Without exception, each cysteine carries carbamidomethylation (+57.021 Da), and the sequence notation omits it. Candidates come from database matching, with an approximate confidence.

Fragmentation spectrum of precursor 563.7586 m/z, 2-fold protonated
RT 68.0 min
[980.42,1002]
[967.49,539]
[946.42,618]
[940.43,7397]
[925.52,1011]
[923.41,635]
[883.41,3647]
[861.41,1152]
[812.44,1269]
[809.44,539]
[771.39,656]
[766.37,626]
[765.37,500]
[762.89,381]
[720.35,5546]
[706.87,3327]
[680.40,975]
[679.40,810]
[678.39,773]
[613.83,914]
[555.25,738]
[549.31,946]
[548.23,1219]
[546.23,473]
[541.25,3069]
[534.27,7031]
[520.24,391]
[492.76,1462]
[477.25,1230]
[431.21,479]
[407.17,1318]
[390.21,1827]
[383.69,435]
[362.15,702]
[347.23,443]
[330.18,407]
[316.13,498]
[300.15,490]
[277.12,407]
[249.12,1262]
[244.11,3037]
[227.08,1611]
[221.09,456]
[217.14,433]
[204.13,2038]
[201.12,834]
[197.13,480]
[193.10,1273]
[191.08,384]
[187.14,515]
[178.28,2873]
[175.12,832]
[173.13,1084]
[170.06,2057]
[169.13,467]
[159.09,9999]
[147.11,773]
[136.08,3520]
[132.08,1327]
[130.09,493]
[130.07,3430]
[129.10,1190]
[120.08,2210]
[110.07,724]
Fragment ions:
- y1 +K, 147.11
- y2 +G, 204.13
- y3 +W, 390.21
- y4 +S, 477.25
- y5 +G, 534.27
- y6 +W, 720.35
- y7 +Y, 883.41
- y8 +G, 940.43
- b2 +WG, 244.11
- b3 +Y, 407.17
- y1-18, 129.10
- y1-17, 130.09
- y8-17, 923.41
- precursor-17^2, 555.25
- int GY-28, 193.10
- int GY, 221.09
- immonium Y, 136.08
- immonium W, 159.09
Peptide candidates:
1. WGYWGSWGK (confidence 99%)
Formula: C57H67N13O12 | Explained intensity: 53% | Bonds covered: 8 of 8 | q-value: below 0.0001 | Protein: Protein FAM114A2 (FAM114A2, Q9NRY5) | Residues: 82-90 | Protein's organism: Homo sapiens | Observed mass: 1125.503 Da

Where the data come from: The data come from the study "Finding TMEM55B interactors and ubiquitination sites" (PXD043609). The sample under study is from Homo sapiens. Conditions of this sample: strain: U2OS; material: cells; genotype: overexpression of TMEM55B-GFP; extract: GFP immunoprecipitation, gel bands. Digestion protease: trypsin. The spectra come from Orbitrap Fusion Lumos, and fragmentation was by HCD.